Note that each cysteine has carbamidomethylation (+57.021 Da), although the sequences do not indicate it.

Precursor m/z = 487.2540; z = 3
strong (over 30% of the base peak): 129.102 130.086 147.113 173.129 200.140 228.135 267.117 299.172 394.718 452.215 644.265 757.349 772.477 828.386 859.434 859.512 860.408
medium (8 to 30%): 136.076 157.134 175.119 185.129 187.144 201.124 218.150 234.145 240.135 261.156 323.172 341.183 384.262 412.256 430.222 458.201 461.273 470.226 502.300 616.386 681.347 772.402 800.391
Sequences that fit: unassigned
Neutral mass: 1458.740 Da

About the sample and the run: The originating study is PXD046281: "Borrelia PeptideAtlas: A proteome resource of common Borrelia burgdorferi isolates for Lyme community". Sample species: Borreliella burgdorferi.